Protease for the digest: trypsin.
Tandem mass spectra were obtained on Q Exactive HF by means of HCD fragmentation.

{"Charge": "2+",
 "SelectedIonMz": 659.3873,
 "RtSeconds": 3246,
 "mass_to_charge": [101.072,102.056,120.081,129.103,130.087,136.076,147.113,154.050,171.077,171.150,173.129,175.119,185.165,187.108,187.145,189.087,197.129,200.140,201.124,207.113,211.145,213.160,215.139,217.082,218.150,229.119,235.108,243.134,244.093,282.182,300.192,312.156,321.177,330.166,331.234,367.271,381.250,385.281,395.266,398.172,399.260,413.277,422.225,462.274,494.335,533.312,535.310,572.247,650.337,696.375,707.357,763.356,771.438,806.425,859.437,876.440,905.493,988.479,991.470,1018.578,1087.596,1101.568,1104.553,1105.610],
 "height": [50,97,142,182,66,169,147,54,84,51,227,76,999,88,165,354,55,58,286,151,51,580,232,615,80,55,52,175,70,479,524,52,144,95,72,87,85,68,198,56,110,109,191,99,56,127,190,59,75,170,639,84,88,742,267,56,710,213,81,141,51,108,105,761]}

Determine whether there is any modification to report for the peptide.
Modifications to report: none.

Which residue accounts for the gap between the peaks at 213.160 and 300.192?
The step is 87.032; serine (S) has residue mass 87.032 and matches it.

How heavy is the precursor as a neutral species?
1316.760 Da [(m/z − 1.00728) × 2].

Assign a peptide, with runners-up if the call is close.
LVSIVVGDLTSSK
Assignment confidence: high
Other possibilities: none

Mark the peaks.
* 147.113 = y1
* 321.177 = y3
* 422.225 = y4
* 535.310 = y5
* 650.337 = y6
* 707.357 = y7
* 806.425 = y8
* 905.493 = y9
* 1018.578 = y10
* 1105.610 = y11
* 213.160 = b2
* 300.192 = b3
* 413.277 = b4
* 129.103 = y1-H2O
* 130.087 = y1-NH3
* 1087.596 = y11-H2O
* 282.182 = b3-H2O
* 395.266 = b4-H2O
* 494.335 = b5-H2O
* 185.165 = a2
* 385.281 = a4
* 171.077 = internal TS-H2O
* 173.129 = internal SI-CO
* 187.108 = internal VS
* 187.145 = internal LT-CO
* 189.087 = internal TS
* 197.129 = internal LT-H2O
* 201.124 = internal SI
* 215.139 = internal LT
* 229.119 = internal DL
* 312.156 = internal DLT-H2O
* 330.166 = internal DLT
* 399.260 = internal VSIV

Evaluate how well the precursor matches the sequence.
With a calculated m/z of 659.3848, the error comes to +3.7 ppm.